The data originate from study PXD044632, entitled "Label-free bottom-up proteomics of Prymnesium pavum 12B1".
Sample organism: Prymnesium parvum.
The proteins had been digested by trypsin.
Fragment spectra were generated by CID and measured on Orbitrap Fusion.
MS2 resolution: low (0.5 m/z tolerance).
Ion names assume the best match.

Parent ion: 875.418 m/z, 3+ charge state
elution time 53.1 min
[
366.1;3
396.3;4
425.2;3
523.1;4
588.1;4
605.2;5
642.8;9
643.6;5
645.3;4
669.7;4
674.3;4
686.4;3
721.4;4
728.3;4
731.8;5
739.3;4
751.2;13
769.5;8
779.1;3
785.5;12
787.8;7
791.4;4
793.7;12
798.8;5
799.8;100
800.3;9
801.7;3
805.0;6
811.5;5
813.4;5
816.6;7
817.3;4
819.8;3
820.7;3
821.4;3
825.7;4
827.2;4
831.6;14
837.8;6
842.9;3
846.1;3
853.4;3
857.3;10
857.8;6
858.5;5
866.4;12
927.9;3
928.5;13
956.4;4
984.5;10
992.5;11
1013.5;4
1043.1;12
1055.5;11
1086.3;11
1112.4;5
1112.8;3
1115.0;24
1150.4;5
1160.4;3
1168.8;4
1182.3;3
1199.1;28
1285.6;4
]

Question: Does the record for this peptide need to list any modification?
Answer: No, there is none to report.

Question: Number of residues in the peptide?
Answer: Number of residues: 26.

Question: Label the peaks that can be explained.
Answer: {"956.4": "y8", "1112.4": "y10 +GV", "686.4": "y13++ +AST", "928.5": "y18++", "992.5": "y19++ +Q", "1043.1": "y20++ +T", "1086.3": "y21++ +S", "1115.0": "y22++ +G", "1199.1": "y24++ +PA", "799.8": "y24+++", "396.3": "b4", "769.5": "b8", "984.5": "b10 +TN", "853.4": "b9-NH3", "785.5": "y15++ or b17++", "1055.5": "y9 or b11"}

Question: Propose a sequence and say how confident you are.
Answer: LNPAGSTQTNAPTASTGVDSEHAELR
Probability: 0.98